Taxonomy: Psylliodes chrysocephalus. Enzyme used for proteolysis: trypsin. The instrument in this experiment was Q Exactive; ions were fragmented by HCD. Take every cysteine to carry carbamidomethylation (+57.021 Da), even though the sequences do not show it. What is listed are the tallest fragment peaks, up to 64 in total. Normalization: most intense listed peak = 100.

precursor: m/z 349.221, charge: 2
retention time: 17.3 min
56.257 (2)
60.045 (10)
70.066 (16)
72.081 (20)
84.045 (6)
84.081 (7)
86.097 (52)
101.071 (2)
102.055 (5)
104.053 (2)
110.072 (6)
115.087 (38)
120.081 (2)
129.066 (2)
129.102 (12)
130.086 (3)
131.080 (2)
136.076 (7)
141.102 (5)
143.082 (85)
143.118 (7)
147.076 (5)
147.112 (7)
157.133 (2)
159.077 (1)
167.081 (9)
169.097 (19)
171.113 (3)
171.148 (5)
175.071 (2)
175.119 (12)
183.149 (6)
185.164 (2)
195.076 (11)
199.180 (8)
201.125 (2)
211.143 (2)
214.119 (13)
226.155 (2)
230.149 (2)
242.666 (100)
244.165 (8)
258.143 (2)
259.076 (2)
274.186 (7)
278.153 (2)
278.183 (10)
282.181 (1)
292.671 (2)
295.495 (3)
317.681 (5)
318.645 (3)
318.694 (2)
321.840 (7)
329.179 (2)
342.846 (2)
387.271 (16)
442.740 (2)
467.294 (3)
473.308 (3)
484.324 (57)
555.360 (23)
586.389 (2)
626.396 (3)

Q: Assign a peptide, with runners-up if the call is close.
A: AAAPLVR (confidence 99%)

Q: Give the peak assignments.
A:
70.066  P immonium
72.081  V immonium
86.097  L/I immonium
115.087  a2
141.102  int(AP-CO)
143.082  b2
169.097  int(AP)
175.119  y1
183.149  int(PL-CO)
211.143  int(PL)
214.119  b3
242.666  y4++
274.186  y2
278.183  y5++
282.181  int(APL)
387.271  y3
467.294  y4-NH3
484.324  y4
555.360  y5
626.396  y6